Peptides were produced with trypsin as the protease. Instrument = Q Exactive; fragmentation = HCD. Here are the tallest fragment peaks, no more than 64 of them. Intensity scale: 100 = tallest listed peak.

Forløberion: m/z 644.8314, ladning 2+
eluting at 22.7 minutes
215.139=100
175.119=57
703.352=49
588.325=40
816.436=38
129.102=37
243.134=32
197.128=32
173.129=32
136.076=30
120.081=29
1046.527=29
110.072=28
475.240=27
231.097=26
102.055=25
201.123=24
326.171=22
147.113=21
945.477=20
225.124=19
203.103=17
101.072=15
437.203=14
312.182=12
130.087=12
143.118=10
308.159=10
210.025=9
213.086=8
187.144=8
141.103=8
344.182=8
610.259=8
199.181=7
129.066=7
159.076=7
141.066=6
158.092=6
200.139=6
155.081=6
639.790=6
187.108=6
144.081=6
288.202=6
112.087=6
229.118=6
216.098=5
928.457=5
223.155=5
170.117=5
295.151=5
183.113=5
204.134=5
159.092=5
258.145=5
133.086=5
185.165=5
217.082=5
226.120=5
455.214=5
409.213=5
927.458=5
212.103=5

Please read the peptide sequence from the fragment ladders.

Given a precursor m/z of 644.8314 and a charge of 2+, the neutral mass equals 1287.648 Da.

y ions in order from the C-terminus, measured from water plus a proton (19.018):
y1 175.119: +156.101 = R
y3 475.240: +300.121 = maybe H + Y, or N + W; order not shown
y4 588.325: +113.085 = L/I
y5 703.352: +115.027 = D
y6 816.436: +113.084 = L/I
y7 945.477: +129.041 = E
y8 1046.527: +101.050 = T
How far from the last y ion to MH+? 242.13 = maybe E + L/I, or K + N; order not shown

Reading from the N-terminal end, the b series starts at a proton (1.007):
b2 243.134: +242.127 = maybe E + L/I, or K + N; order not shown
b3 344.182: +101.048 = T

What the steps support is [242.127]TELDL[300.121]R; they leave the rest open. Mass does not tell L from I, so L stands for either.

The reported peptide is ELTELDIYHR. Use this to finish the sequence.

The gap of 242.127 is EL, calculated 242.127.
The gap of 300.121 is YH, calculated 300.122.
Peptide mass: 1287.646 Da (calculated).

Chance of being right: 0.99
Annotated peaks: 215.139 a2+ | 175.119 y1+ | 703.352 y5+ | 588.325 y4+ | 816.436 y6+ | 243.134 b2+ | 136.076 Y immonium | 1046.527 y8+ | 110.072 H immonium | 475.240 y3+ | 231.097 TE internal | 102.055 a1+ | 201.123 LD-CO internal | 326.171 b3-H2O+ | 945.477 y7+ | 225.124 b2-H2O+ | 203.103 TE-CO internal | 213.086 TE-H2O internal | 344.182 b3+ | 158.092 y1-NH3+ | 112.087 R-NH3 immonium | 229.118 LD internal | 928.457 y7-NH3+ | 295.151 y2-NH3+ | 455.214 b4-H2O+